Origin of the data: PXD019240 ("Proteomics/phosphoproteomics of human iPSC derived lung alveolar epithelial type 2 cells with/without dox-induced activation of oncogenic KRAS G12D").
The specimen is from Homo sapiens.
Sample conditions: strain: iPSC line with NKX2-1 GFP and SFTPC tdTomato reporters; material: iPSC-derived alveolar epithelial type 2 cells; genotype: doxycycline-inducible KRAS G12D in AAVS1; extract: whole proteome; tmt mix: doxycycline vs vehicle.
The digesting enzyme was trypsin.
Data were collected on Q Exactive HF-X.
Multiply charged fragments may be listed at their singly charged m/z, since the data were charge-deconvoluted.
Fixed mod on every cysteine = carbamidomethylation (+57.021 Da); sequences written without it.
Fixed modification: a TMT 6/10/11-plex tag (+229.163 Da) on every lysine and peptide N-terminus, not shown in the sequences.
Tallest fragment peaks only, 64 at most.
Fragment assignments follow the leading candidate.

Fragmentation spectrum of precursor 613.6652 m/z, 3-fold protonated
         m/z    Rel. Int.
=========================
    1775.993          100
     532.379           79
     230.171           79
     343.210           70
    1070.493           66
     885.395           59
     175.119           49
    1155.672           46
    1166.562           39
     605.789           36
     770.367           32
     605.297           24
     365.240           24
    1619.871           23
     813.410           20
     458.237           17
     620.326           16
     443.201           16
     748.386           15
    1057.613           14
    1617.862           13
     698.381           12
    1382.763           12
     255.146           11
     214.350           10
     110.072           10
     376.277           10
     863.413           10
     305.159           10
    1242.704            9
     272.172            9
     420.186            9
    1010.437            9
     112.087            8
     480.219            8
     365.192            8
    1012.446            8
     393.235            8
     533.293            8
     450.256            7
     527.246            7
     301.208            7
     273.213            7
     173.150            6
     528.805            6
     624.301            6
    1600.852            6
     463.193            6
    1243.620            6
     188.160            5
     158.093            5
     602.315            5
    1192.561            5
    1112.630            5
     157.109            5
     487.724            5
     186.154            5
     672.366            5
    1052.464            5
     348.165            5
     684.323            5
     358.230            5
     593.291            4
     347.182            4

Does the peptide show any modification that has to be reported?
Yes. Modification list: oxidation on M3.

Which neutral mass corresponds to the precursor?
Using (m/z − 1.00728) × 3, the mass is 1837.974 Da.

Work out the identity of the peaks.
y1 +R (175.119), y2 +K (532.379), y9 (1155.672), y10 +S (1242.704), b1 +Y (393.235), b2 +G (450.256), b4 +M(ox)S (684.323), y1-H2O (157.109), y1-NH3 (158.093), y12-CH4SO (1382.763), b3-CH4SO (533.293), b4-CH4SO (620.326), b11-CH4SO (1243.620), a1 (365.240), int(PGSVAD) (527.246), Imm-R-NH3 (112.087), cleaved tag (230.171)

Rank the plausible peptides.
YGM(ox)SPPGSVADKR
Est. probability: 99%

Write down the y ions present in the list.
y1, y2, y9 and y10.